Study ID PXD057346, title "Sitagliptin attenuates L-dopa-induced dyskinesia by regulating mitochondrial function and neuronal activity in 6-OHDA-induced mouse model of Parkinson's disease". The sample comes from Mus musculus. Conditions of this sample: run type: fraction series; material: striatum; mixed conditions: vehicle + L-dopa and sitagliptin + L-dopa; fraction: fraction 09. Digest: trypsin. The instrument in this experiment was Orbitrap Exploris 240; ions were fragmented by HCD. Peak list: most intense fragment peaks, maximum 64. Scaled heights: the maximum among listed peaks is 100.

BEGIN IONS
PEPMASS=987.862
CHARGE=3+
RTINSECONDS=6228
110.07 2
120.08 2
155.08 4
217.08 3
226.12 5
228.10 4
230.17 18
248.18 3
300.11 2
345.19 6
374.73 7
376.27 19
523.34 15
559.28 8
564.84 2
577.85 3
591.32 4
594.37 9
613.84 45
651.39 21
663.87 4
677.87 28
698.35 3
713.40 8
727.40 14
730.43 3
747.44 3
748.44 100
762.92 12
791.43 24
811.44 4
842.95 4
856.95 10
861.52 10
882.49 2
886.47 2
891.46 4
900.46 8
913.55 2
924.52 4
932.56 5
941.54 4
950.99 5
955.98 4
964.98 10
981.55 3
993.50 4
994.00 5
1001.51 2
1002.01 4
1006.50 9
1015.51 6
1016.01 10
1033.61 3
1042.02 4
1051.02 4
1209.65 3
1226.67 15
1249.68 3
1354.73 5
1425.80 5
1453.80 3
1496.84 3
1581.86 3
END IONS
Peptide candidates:
1) [TMT6plex]-DVDRIIGLDQVAGMSETALPGAFK[TMT6plex] - 99%
PTMs: a TMT 6/10/11-plex tag on the N-terminus and a TMT 6/10/11-plex tag on K24
Formula: C125[13C]8H219N31[15N]2O40S
Calculated monoisotopic mass: 2960.6047 Da
Explained intensity: 88%
Bond coverage: 18 of 23
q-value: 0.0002
Protein: Myosin-9 (Myh9, Q8VDD5)
Organism: Mus musculus
Annotation: y1 = 376.27, y2 = 523.34, y3 = 594.37, y4 = 651.39, y5 = 748.44, y5^2 = 374.73, y6 = 861.52, y7 = 932.56, y8 = 1033.61, y10 = 1249.68, b1 = 345.19, b3 = 559.28, b6 = 941.54, b9 = 1226.67, b9^2 = 613.84, b10 = 1354.73, b10^2 = 677.87, b11 = 1453.80, b11^2 = 727.40, b12^2 = 762.92, b13 = 1581.86, b13^2 = 791.43, b14^2 = 856.95, b15^2 = 900.46, b16^2 = 964.98, b17^2 = 1015.51, b18^2 = 1051.02, y18-18^2 = 1002.01, b4-17 = 698.35, b5-17 = 811.44, b6-17 = 924.52, b7-17 = 981.55, b9-17 = 1209.65, b15-18^2 = 891.46, b16-18^2 = 955.98, b17-18^2 = 1006.50, b18-18^2 = 1042.02, a6 = 913.55, a11 = 1425.80, int PG = 155.08, int SE = 217.08, int PGA = 226.12, imm F = 120.08, whole tag = 230.17, b17^2 isotope = 1016.01